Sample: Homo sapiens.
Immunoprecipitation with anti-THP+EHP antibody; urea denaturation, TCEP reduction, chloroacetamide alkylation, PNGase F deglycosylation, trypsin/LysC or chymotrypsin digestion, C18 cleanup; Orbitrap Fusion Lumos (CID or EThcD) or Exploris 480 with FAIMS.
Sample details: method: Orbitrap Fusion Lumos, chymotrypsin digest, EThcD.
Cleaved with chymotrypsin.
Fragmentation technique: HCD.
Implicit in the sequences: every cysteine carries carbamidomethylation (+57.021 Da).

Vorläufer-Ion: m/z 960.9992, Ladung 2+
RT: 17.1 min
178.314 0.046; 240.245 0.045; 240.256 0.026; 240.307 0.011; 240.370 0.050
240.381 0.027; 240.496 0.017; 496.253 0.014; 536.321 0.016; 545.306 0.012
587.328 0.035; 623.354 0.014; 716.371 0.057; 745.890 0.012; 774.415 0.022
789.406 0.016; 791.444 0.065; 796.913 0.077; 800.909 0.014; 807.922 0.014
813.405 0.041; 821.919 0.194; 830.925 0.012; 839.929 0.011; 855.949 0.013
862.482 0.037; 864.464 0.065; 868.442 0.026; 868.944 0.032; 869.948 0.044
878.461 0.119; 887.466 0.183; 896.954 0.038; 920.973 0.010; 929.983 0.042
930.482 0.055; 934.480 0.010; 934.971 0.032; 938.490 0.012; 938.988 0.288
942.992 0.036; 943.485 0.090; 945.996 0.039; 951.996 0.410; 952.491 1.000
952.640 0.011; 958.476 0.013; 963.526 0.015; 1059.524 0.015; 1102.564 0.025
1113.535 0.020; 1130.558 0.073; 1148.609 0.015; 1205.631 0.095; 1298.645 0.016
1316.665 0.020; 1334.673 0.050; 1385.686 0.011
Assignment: KGGTSREGGQTAPASTRLF
Match confidence: firm, 99%
Close rivals: n/a
Modifications: none | Molecular formula: C80H133N27O28 | Intensity explained: 69% | Backbone bonds with an ion: 15 of 18 | Source protein: Gelsolin (GSN, P06396) | Residues: 548-566 | Order not shown by the fragments: G9-Q10, P13-A14, T16-R17
Assignments:
y4+	536.321
b6+	587.328
y5+	623.354
b7+	716.371
y14++	745.890
y7-NH3+	774.415
y15++	789.406
y7+	791.444
b17-NH3++	813.405
b17++	821.919
y16-H2O++	830.925
y16++	839.929
y8+	862.482
y17++	868.442
y17++ isotope	868.944
b18-NH3++	869.948
b18++	878.461
y18++	896.954
a10+	930.482
prec-H2O++	951.996
prec-NH3++	952.491
b10+	958.476
y9+	963.526
b11+	1059.524
a12+	1102.564
b12-NH3+	1113.535
b12+	1130.558
y11+	1148.609
y12+	1205.631
b14+	1298.645
y13-H2O+	1316.665
y13+	1334.673
b15+	1385.686